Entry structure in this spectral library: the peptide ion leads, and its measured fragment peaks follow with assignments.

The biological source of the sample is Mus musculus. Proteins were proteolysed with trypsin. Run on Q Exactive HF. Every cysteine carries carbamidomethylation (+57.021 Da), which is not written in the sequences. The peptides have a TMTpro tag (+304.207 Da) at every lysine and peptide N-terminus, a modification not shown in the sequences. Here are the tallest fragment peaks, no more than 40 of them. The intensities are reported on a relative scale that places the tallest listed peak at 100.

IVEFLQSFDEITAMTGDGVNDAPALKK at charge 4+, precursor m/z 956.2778
793.479=100 [b4]  906.563=75 [b5]  646.410=63 [b3]  120.081=60 [Imm-F]  451.320=52 [y1]
1034.621=51 [b6]  582.902=50 [y5++]  418.298=38 [b1]  618.420=38 [y6++]  1164.797=34 [y5]
230.170=30  517.367=25 [b2]  245.077=22 [internal-DE]  305.214=21 [intact tag]  897.025=19 [y12++]
732.956=19 [y8++]  453.785=18  1121.653=17 [b7]  552.325=17  811.000=15 [y10++]
1103.642=15 [b7-H2O]  947.549=15 [y13++]  388.288=14  561.330=14  1009.678=14
350.134=13 [internal-SFD]  846.465=13  883.622=12 [y2]  1512.793=12 [b10]  136.076=12
242.150=12 [internal-LQ]  198.087=12  1235.833=11 [y6]  1383.750=11 [b9]  235.108=10 [internal-SF]
397.243=10  1080.717=10  169.097=10 [internal-AP]  390.303=10 [a1]  548.373=9
Chance of being right: 99%